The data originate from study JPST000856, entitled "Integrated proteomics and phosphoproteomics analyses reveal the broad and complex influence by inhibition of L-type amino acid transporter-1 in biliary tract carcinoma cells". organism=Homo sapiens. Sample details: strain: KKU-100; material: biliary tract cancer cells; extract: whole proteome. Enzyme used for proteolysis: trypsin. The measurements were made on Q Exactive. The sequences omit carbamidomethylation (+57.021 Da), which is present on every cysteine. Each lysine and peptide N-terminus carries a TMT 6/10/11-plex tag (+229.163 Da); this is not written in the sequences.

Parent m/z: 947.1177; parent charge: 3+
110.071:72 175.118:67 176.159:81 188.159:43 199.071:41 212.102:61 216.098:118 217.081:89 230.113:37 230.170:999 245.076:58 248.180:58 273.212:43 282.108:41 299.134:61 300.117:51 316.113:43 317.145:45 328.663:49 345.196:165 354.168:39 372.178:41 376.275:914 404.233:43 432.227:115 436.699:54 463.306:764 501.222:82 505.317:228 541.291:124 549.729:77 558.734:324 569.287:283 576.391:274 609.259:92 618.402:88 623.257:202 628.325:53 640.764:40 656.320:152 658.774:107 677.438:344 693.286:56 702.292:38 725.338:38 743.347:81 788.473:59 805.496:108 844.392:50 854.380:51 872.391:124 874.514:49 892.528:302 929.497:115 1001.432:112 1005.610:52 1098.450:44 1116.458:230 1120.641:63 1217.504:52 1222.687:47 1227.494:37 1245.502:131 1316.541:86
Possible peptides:
* DSHSSEEDEASSQTDLSQTISK (99%)
Modified residues: only the fixed ones
Explained intensity: 88%
Bond coverage: 19 of 21
Protein: Torsin-1A-interacting protein 1 (TOR1AIP1, Q5JTV8)
Taxon: Homo sapiens
Residues whose order the peaks leave open: S12-T14
Matched peaks:
ion	m/z
y1 +K	376.28
y2 +S	463.31
y3 +I	576.39
y4 +T	677.44
y5 +Q	805.50
y6 +S	892.53
y7 +L	1005.61
y8 +D	1120.64
b1 +D	345.20
b2 +S	432.23
b3 +H	569.29
b4 +S	656.32
b4++	328.66
b5 +S	743.35
b5++	372.18
b6 +E	872.39
b6++	436.70
b7 +E	1001.43
b7++	501.22
b8 +D	1116.46
b8++	558.73
b9 +E	1245.50
b9++	623.26
b10 +A	1316.54
b10++	658.77
b11++ +S	702.29
y5-NH3	788.47
y6-H2O	874.51
b5-H2O	725.34
b6-H2O	854.38
b8-H2O	1098.45
b8-H2O++	549.73
b9-H2O	1227.49
b11-H2O++	693.29
a2	404.23
a3	541.29
a4	628.33
a6	844.39
a9	1217.50
int. SE-H2O	199.07
int. QT-H2O	212.10
int. SQ	216.10
int. SE	217.08
int. QT	230.11
int. ED	245.08
int. SQT-H2O	299.13
int. DEA	316.11
int. SQT	317.15
H immonium	110.07
intact tag	230.17